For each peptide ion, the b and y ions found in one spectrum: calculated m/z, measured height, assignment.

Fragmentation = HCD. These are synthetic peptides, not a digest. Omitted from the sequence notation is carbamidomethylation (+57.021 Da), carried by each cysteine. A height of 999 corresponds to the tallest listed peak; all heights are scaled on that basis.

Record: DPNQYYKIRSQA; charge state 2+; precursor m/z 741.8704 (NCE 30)
213.09 50 b(2)
218.11 20 y(2)
327.13 40 b(3)
455.19 140 b(4)
461.25 170 y(4)
574.33 140 y(5)
578.81 70 y(9)^2
589.80 20 b(9)^2
635.83 120 y(10)^2
684.36 999 y(11)^2
697.35 20 b(11)^2
702.43 150 y(6)
781.32 40 b(6)
865.49 270 y(7)
1028.55 230 y(8)
1156.61 110 y(9)
1270.65 30 y(10)

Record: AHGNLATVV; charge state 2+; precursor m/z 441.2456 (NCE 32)
118.09 530 y(1)
209.10 424 b(2)
217.15 394 y(2)
247.13 15 b(5)^2
266.12 136 b(3)
282.65 61 b(6)^2
333.17 61 b(7)^2
380.17 348 b(4)
493.25 999 b(5)
564.29 651 b(6)
665.34 636 b(7)
764.40 91 b(8)

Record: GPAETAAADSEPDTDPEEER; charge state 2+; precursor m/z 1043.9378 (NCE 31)
155.08 80 b(2)
175.12 60 y(1)
226.12 140 b(3)
304.16 80 y(2)
355.16 130 b(4)
433.20 70 y(3)
456.21 50 b(5)
527.25 60 b(6)
598.28 50 b(7)
659.30 999 y(5)
669.32 40 b(8)
774.33 40 y(6)
784.35 40 b(9)
871.38 20 b(10)
875.37 160 y(7)
990.40 20 y(8)
1000.42 40 b(11)
1087.45 569 y(9)
1216.50 80 y(10)
1303.53 270 y(11)
1418.56 260 y(12)
1489.59 290 y(13)
1560.63 240 y(14)
1631.67 150 y(15)
1732.71 80 y(16)

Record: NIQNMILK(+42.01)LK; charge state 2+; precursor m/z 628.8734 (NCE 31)
147.11 110 y(1)
228.13 380 b(2)
260.20 180 y(2)
356.19 180 b(3)
430.30 410 y(3)
515.31 60 y(8)^2
543.39 599 y(4)
601.28 80 b(5)
656.47 420 y(5)
714.36 30 b(6)
787.51 360 y(6)
901.55 869 y(7)
1029.61 999 y(8)

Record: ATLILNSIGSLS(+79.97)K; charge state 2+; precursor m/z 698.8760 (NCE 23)
147.11 160 y(1)
173.09 110 b(2)
286.18 260 b(3)
314.11 110 y(2)
399.26 539 b(4)
427.20 60 y(3)
512.34 280 b(5)
514.23 160 y(4)
571.25 330 y(5)
612.83 290 y(11)^2
684.33 260 y(6)
771.36 300 y(7)
883.52 90 b(9)
885.41 739 y(8)
998.49 999 y(9)
1111.58 330 y(10)
1224.66 110 y(11)

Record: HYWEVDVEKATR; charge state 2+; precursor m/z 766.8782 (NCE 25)
175.12 80 y(1)
301.13 899 b(2)
475.30 100 y(4)
487.21 100 b(3)
604.34 80 y(5)
616.25 80 b(4)
698.35 390 y(11)^2
703.41 100 y(6)
715.32 90 b(5)
818.44 180 y(7)
830.35 110 b(6)
917.51 180 y(8)
1046.55 260 y(9)
1058.46 90 b(8)
1232.63 999 y(10)
1395.69 140 y(11)

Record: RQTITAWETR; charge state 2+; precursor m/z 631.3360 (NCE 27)
175.12 140 y(1)
276.17 999 y(2)
285.17 20 b(2)
386.21 10 b(3)
405.21 10 y(3)
429.24 10 b(7)^2
493.76 10 b(8)^2
499.30 20 b(4)
544.28 20 b(9)^2
591.29 20 y(4)
662.33 10 y(5)
671.38 80 b(6)
763.37 30 y(6)
857.46 100 b(7)
876.46 20 y(7)
977.51 50 y(8)
986.51 649 b(8)
1087.55 70 b(9)
1105.56 170 y(9)

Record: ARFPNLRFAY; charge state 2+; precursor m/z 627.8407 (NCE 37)
182.08 287 y(1)
228.15 425 b(2)
253.12 150 y(2)
293.66 37 b(5)^2
350.20 50 b(6)^2
375.21 187 b(3)
400.19 25 y(3)
428.25 524 b(7)^2
440.74 200 y(7)^2
472.27 50 b(4)
501.79 87 b(8)^2
514.27 50 y(8)^2
537.30 87 b(9)^2
556.29 87 y(4)
586.31 425 b(5)
592.32 62 y(9)^2
669.37 100 y(5)
699.39 225 b(6)
783.41 200 y(6)
880.47 999 y(7)
1027.54 562 y(8)

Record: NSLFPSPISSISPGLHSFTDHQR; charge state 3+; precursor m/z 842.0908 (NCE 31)
175.12 150 y(1)
202.08 350 b(2)
303.18 40 y(2)
315.17 999 b(3)
440.24 440 y(3)
462.23 90 b(4)
555.26 20 y(4)
647.82 170 y(11)^2
656.31 60 y(5)
691.33 160 y(12)^2
791.39 90 y(14)^2
803.38 80 y(6)
834.91 250 y(15)^2
890.41 190 y(7)
891.45 110 y(16)^2
939.98 539 y(17)^2
983.49 180 y(18)^2
1027.47 160 y(8)
1032.02 819 y(19)^2
1105.55 180 y(20)^2
1140.55 30 y(9)
1294.63 470 y(11)
1381.66 360 y(12)
1494.74 100 y(13)
1581.78 30 y(14)
1668.81 110 y(15)

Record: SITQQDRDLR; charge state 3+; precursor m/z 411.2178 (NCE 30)
175.12 90 y(1)
201.12 70 b(2)
280.17 70 y(4)^2
288.20 220 y(2)
401.71 50 y(6)^2
403.23 20 y(3)
465.74 90 y(7)^2
516.27 999 y(8)^2
572.81 30 y(9)^2
829.42 10 b(7)

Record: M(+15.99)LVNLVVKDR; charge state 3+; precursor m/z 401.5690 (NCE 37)
175.12 699 y(1)
209.62 20 y(3)^2
259.16 60 y(4)^2
261.13 70 b(2)
290.15 210 y(2)
308.69 50 y(5)^2
360.20 60 b(3)
365.23 40 y(6)^2
418.24 539 y(3)
457.28 20 b(8)^2
471.79 10 y(8)^2
474.24 40 b(4)
517.31 999 y(4)
587.32 30 b(5)
616.38 390 y(5)
729.46 120 y(6)
843.50 90 y(7)

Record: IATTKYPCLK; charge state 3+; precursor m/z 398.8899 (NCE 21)
147.11 30 y(1)
185.13 170 b(2)
259.14 20 y(4)^2
260.20 10 y(2)
340.68 20 y(5)^2
404.72 70 y(6)^2
420.23 10 y(3)
455.25 90 y(7)^2
505.77 819 y(8)^2
517.28 190 y(4)
541.29 999 y(9)^2
680.34 120 y(5)
808.44 50 y(6)
909.49 20 y(7)